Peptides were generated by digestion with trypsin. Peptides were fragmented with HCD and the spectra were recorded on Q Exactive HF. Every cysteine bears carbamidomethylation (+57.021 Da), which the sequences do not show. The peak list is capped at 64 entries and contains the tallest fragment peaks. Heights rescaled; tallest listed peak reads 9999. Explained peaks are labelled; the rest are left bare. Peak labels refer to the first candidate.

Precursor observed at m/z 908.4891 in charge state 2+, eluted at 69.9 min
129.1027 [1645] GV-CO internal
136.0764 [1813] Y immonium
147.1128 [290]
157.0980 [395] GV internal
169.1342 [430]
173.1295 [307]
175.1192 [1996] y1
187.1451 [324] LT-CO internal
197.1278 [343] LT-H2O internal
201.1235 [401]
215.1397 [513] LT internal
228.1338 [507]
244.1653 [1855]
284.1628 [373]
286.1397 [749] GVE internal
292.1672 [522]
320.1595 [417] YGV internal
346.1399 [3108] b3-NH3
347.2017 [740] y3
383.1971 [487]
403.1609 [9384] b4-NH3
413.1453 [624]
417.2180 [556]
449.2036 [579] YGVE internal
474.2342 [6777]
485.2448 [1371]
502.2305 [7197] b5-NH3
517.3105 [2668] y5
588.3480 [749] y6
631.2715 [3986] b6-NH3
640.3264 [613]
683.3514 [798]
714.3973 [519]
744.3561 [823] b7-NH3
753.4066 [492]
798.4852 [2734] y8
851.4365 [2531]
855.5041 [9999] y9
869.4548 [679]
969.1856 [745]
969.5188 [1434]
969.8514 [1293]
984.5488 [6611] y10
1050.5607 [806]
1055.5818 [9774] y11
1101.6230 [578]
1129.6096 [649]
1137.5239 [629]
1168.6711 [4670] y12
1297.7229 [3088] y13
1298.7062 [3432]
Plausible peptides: {"QAYGVEIAEGPLAGLTAR": 0.99}
Modified residues: none; Chemical formula: C80H130N22O26; Monoisotopic mass: 1814.9527 Da; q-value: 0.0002; Neutral mass: 1814.964 Da